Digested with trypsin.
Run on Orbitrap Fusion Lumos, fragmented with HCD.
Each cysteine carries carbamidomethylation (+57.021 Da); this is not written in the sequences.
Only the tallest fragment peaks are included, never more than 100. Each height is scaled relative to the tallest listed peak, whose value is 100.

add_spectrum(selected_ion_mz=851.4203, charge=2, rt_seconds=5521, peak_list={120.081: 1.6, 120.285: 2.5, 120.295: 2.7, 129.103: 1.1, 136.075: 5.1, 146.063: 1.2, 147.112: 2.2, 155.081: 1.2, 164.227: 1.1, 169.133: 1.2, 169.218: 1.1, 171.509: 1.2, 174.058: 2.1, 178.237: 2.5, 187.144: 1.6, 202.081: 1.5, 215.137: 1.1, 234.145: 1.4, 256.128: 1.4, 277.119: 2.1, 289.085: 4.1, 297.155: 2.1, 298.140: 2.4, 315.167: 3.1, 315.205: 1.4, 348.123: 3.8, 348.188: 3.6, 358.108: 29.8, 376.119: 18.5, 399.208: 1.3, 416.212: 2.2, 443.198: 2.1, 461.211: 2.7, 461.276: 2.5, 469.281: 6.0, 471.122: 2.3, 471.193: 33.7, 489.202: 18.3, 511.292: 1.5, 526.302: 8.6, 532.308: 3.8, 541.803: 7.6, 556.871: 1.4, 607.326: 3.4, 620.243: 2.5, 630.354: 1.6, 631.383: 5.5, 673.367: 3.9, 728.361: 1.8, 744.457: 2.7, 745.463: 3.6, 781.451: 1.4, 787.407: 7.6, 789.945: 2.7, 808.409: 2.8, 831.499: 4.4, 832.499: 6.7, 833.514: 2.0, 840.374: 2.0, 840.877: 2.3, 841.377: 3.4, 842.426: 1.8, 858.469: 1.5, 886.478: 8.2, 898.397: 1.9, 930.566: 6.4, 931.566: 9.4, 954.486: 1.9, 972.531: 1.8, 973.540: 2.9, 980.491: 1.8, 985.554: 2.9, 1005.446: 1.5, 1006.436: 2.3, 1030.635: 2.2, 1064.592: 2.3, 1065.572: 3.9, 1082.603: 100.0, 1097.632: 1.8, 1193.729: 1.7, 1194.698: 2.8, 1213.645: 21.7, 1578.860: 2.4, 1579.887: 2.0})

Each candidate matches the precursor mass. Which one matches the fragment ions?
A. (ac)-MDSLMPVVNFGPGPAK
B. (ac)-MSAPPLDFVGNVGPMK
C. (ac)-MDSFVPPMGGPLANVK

A; (ac)-MDSLMPVVNFGPGPAK.

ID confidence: 0.99
Matched peaks:
- 120.081: imm. F
- 129.103: y1-H2O
- 146.063: a1
- 147.112: y1
- 155.081: GP internal
- 174.058: b1
- 289.085: b2
- 315.205: y3
- 348.123: a3
- 358.108: b3-H2O
- 376.119: b3
- 461.211: a4
- 469.281: y5
- 471.193: b4-H2O
- 489.202: b4
- 526.302: y6
- 541.803: y11^2+
- 607.326: y12^2+
- 620.243: b5
- 673.367: y7
- 787.407: y8
- 842.426: prec-H2O^2+
- 886.478: y9
- 985.554: y10
- 1065.572: y11-NH3
- 1082.603: y11
- 1213.645: y12